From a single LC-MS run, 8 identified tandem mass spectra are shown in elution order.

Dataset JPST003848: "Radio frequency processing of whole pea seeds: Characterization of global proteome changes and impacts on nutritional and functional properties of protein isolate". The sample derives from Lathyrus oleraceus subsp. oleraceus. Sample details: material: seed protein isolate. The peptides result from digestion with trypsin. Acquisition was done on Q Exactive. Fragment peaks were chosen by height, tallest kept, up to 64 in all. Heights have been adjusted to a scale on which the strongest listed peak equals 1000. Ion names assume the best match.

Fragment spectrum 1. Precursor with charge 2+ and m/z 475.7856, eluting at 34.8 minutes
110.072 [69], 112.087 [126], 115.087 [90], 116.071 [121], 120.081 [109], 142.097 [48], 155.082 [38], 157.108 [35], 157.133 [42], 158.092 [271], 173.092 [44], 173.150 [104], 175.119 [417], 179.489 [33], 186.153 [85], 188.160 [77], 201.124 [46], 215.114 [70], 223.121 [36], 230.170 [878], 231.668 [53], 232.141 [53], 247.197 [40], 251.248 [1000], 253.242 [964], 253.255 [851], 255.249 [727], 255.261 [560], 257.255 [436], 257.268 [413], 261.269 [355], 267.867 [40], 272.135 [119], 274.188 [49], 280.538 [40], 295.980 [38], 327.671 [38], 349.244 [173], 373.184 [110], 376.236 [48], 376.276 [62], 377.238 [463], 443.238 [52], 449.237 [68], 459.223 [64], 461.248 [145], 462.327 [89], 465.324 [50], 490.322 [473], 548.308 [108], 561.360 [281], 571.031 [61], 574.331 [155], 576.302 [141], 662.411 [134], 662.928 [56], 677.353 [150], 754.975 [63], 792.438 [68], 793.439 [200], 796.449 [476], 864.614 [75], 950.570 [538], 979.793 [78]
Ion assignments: cleaved tag (230.170), b2+ (490.322), b1+ (377.238), y1+ (175.119), b3+ (561.360), y1-NH3+ (158.092), a1+ (349.244), y6+ (574.331), y5+ (461.248), b4+ (662.411), immonium R-NH3 (112.087), y3-NH3+ (272.135), y4-NH3+ (373.184), immonium F (120.081), a2+ (462.327), y2-NH3+ (215.114), y2+ (232.141), y5-H2O+ (443.238), y1-H2O+ (157.108)
Proposed peptides:
  (tmt)-FIATGGR: confident, 99%
Chemical formula: C40[13C]4H72N11[15N]O11; Intensity explained: 32%; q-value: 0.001; Protein match: phosphoribosylamine--glycine ligase (KIW84_024242, A0A9D4YL01); Species: Pisum sativum; Residues the ladder does not order: none

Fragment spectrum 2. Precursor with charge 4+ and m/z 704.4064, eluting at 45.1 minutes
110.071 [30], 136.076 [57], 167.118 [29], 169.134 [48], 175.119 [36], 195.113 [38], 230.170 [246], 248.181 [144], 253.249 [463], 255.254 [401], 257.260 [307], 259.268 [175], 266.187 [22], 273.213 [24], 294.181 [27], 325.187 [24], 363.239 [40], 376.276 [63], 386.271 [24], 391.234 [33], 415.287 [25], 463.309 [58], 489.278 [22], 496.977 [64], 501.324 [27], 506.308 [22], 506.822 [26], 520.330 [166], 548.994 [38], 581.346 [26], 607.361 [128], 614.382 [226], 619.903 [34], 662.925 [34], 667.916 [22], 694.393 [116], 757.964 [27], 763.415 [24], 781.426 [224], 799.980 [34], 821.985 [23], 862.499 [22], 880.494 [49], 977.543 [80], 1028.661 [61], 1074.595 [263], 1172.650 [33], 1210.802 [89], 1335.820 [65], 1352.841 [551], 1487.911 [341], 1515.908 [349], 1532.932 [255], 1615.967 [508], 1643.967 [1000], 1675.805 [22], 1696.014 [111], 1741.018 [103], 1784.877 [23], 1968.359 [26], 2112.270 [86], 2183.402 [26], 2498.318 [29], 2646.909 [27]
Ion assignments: b10+ (1643.967), b8+ (1352.841), a10+ (1615.967), b9+ (1515.908), a9+ (1487.911), y9+ (1074.595), cleaved tag (230.170), b3+ (614.382), y6+ (781.426), y3+ (520.330), y4+ (607.361), y5+ (694.393), b11+ (1741.018), y8+ (977.543), b8-NH3+ (1335.820), y1+ (376.276), b5+ (1028.661), y2+ (463.309), immonium Y (136.076), y7+ (880.494), int PP (195.113), b7++ (619.903), int PPPV (391.234), int PP-CO (167.118), int PPV (294.181), int GK(tmt) (415.287), y6-H2O+ (763.415), b1+ (386.271), int PLN (325.187), b8-H2O++ (667.916), y8++ (489.278)
Proposed peptides:
  (tmt)-RLDGK(tmt)PLNYQPPPVSSSGSK(tmt): confident, 99%
Chemical formula: C117[13C]12H211N30[15N]3O36; Intensity explained: 64%; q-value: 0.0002; Protein match: Uncharacterized protein (KIW84_070281, A0A9D4VH50); Species: Pisum sativum; Residues the ladder does not order: L2-D3, G4-K5, P6-L7

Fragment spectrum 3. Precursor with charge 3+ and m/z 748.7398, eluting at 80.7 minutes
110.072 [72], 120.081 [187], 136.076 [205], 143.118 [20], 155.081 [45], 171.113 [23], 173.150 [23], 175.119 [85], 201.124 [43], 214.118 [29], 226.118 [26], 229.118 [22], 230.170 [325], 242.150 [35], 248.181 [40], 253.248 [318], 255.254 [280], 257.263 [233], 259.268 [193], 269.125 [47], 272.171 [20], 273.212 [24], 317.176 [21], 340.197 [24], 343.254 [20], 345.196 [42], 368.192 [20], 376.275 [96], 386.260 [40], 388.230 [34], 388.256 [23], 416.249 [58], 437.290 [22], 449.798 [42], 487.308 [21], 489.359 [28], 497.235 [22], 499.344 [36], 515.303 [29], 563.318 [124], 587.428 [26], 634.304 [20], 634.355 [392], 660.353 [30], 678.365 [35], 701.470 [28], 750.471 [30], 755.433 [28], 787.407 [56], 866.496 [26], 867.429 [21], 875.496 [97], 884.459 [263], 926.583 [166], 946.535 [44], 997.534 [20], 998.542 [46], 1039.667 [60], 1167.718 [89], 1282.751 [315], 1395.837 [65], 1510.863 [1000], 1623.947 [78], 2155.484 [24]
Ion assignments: b3+ (634.355), cleaved tag (230.170), y8+ (884.459), immonium F (120.081), b2+ (563.318), b5+ (875.496), y1+ (175.119), b1+ (416.249), y7+ (787.407), int PGN (269.125), b6+ (946.535), y3+ (388.230), a1+ (388.256), int PGNVE (497.235), y8-NH3+ (867.429), y9+ (997.534), int PGNV (368.192)
Proposed peptides:
  (tmt)-WFALQAVSDIPGNVENVR: confident, 99%
Chemical formula: C99[13C]4H159N26[15N]O29; Intensity explained: 31%; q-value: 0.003; Protein match: Puromycin-sensitive aminopeptidase (KIW84_070865, A0A9D4ZV57); Species: Pisum sativum; Residues the ladder does not order: L4-Q5, V7-D9, G12-E15, N16-V17

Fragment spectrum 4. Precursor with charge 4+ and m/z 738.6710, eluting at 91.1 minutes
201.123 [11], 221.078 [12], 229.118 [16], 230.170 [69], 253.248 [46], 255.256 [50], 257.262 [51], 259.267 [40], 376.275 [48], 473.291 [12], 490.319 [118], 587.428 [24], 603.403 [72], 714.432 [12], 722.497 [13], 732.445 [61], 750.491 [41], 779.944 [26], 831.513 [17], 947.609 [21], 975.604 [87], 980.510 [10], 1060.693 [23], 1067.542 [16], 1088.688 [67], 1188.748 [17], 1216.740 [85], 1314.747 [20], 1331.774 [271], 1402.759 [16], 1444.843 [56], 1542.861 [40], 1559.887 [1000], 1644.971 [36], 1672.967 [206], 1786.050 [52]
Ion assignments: b9+ (1559.887), b7+ (1331.774), b10+ (1672.967), y2+ (490.319), b4+ (975.604), b6+ (1216.740), y3+ (603.403), cleaved tag (230.170), b5+ (1088.688), y4+ (732.445), b8+ (1444.843), b11+ (1786.050), y1+ (376.275), b2+ (750.491), b9-NH3+ (1542.861), a10+ (1644.971), b1+ (587.428), a5+ (1060.693), a4+ (947.609), b7-NH3+ (1314.747), y5+ (831.513), a6+ (1188.748), int DL (229.118), y7+ (1067.542), a2+ (722.497), y2-NH3+ (473.291), y4-H2O+ (714.432), int DL-CO (201.123), y6+ (980.510)
Proposed peptides:
  [+229.1629]-K[+229.1629]YPQLQDLDILVSC[+45.9877]VEINK[+229.1629]: probable, 90%

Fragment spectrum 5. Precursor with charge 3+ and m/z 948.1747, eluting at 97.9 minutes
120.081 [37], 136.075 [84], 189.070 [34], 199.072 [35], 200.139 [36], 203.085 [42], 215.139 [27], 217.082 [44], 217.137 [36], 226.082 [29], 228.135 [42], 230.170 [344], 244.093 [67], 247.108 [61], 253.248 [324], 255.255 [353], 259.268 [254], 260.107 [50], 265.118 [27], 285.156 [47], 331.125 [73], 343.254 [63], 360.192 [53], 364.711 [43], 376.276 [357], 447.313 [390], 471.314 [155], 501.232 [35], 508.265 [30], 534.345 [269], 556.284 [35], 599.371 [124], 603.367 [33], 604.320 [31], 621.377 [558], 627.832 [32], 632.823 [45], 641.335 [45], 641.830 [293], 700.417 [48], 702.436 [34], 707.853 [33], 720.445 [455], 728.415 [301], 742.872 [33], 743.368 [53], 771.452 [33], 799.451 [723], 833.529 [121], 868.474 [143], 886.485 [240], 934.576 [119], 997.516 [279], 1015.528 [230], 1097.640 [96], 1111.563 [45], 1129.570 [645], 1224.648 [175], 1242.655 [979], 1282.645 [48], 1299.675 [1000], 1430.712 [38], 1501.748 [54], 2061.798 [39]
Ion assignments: b10+ (1299.675), b9+ (1242.655), b5+ (799.451), b8+ (1129.570), y4+ (621.377), y5+ (720.445), y2+ (447.313), y1+ (376.276), cleaved tag (230.170), b4+ (728.415), b7-H2O+ (997.516), y3+ (534.345), b6+ (886.485), b7+ (1015.528), b9-H2O+ (1224.648), b2+ (471.314), b6-H2O+ (868.474), b3+ (599.371), y6+ (833.529), y7+ (934.576), y8+ (1097.640), immonium Y (136.075), int SEN (331.125), int EN (244.093), b1+ (343.254), int YT-H2O (247.108), b12+ (1501.748), int GMA (260.107), b10-NH3+ (1282.645), a4+ (700.417), int NLG (285.156), b8-H2O+ (1111.563), int SE (217.082), int MA (203.085), int NL (228.135), b11+ (1430.712), int NL-CO (200.139), int SE-H2O (199.072), int GM (189.070), y5-H2O+ (702.436), y4-H2O+ (603.367), a5+ (771.452), int EN-H2O (226.082), int YT (265.118), int TL (215.139)
Proposed peptides:
  (tmt)-LQQEASENLGMAMIYTLVSSAK(tmt): confident, 99%
Chemical formula: C118[13C]8H210N28[15N]2O39S2; Intensity explained: 83%; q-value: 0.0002; Protein match: RWD domain-containing protein (KIW84_045942, A0A9D4XJW4); Species: Pisum sativum; Residues the ladder does not order: M13-I14

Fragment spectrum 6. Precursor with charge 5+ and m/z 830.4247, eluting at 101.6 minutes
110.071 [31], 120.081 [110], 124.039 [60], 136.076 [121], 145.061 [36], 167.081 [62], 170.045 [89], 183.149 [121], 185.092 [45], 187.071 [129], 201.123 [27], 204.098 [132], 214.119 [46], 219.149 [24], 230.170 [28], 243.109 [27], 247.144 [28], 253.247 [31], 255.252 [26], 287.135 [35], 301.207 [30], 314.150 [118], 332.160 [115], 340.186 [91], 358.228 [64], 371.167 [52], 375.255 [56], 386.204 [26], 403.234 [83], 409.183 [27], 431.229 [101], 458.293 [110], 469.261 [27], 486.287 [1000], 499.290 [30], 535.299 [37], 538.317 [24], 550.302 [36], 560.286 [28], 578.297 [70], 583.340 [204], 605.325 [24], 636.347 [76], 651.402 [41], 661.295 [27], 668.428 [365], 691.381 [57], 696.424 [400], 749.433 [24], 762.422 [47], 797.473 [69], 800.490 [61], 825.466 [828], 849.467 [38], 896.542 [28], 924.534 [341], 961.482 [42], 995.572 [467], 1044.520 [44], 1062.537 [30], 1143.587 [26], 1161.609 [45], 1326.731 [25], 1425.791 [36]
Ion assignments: b3+ (486.287), b6+ (825.466), b8+ (995.572), b5+ (696.424), a5+ (668.428), b7+ (924.534), b4+ (583.340), y2+ (204.098), y2-NH3+ (187.071), immonium Y (136.076), int PSF-H2O (314.150), int PSF (332.160), immonium F (120.081), a3+ (458.293), int PSFV (431.229), int PIE (340.186), int PSFVF (578.297), a6+ (797.473), b2+ (358.228), int PS-H2O (167.081), int PSFVFL (691.381), int VN (214.119), int PS (185.092), b12+ (1425.791), int TGQ (287.135), immonium H (110.071), b1+ (301.207), int FV (247.144), a7+ (896.542), cleaved tag (230.170), b3-NH3+ (469.261), int TV (201.123), int NQ (243.109), int LASN (386.204), b11+ (1326.731), int FV-CO (219.149)
Proposed peptides:
  [+229.1629]-AGQPIEVAPSFVFLASNQC[+45.9877]SSYITGQVLHPNGGTVVNA: probable, 90%
Protein match: NADPH-dependent aldehyde reductase 1 (KIW84_030484, A0A9D4XPH4); Species: Pisum sativum

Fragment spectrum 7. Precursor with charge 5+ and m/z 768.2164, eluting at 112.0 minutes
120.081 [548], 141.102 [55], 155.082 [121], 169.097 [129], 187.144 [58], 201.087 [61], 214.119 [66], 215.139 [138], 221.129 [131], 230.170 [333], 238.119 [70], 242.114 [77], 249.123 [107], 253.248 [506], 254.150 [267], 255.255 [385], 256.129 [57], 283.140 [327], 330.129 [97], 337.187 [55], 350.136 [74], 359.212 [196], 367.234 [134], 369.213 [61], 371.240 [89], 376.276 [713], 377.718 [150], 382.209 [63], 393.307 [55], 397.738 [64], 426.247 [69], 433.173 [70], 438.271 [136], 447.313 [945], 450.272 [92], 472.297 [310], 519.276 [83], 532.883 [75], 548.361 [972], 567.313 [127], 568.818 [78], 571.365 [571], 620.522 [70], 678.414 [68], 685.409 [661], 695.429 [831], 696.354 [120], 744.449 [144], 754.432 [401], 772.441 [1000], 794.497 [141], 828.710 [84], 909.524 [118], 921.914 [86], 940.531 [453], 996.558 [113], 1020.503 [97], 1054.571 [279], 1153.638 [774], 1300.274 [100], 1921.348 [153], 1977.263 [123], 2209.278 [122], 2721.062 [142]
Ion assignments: b5+ (772.441), y3+ (548.361), y2+ (447.313), y4+ (695.429), b9+ (1153.638), y1+ (376.276), b4+ (685.409), b3+ (571.365), immonium F (120.081), b7+ (940.531), b5-H2O+ (754.432), cleaved tag (230.170), int PAN (283.140), b2+ (472.297), b8+ (1054.571), int PGV (254.150), b1+ (359.212), a5+ (744.449), y5+ (794.497), int LT (215.139), int PGVLA (438.271), int PGVL (367.234), int TF-CO (221.129), int PA (169.097), int PGVLAE (567.313), int PG (155.082), y6+ (909.524), y7+ (996.558), int TF (249.123), int AEE (330.129), int FSD (350.136), int SPA-H2O (238.119), int VN (214.119), int PANV (382.209), int LTPG (369.213), int AE (201.087), int LT-CO (187.144), int SPA (256.129), int PA-CO (141.102)
Proposed peptides:
  (tmt)-ELVNSPANVLTPGVLAEEASTIASTFSDVFTAK(tmt): probable, 90%
Chemical formula: C166[13C]8H280N38[15N]2O56; Intensity explained: 80%; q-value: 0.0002; Protein match: Leucine aminopeptidase 1 (KIW84_010593, A0A9D4YLM9); Species: Pisum sativum; Residues the ladder does not order: P6-A7, L10-F26

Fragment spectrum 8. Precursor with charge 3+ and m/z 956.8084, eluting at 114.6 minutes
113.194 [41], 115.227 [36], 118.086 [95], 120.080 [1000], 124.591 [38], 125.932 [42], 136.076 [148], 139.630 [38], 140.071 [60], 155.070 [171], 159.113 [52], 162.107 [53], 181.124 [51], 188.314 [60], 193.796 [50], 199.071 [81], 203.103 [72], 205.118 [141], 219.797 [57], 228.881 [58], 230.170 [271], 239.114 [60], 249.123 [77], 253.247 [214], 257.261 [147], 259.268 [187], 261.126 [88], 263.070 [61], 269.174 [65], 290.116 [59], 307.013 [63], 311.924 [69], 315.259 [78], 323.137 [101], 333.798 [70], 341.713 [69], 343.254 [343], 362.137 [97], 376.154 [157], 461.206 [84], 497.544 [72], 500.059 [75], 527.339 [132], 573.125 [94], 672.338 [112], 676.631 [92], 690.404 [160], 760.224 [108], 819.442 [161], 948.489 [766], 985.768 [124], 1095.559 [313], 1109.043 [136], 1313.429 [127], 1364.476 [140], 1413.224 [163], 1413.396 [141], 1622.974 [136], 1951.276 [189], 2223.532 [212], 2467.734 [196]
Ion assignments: immonium F (120.080), b6+ (948.489), b1+ (343.254), b7+ (1095.559), cleaved tag (230.170), b5+ (819.442), b4+ (690.404), int LM(ox)D (376.154), immonium Y (136.076), y2+ (205.118), b3+ (527.339), int M(ox)DV (362.137), y1+ (118.086), int M(ox)DVV (461.206), a1+ (315.259)
Proposed peptides:
  (tmt)-LPSYEEFFTNFLM(ox)DVVQQTESV: probable, 90%
Chemical formula: C128[13C]4H195N26[15N]O42S; Intensity explained: 47%; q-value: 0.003; Protein match: inositol-1,3,4-trisphosphate 5/6-kinase (KIW84_041840, A0A9D4XB81); Species: Pisum sativum; Residues the ladder does not order: P2-S3, F8-E20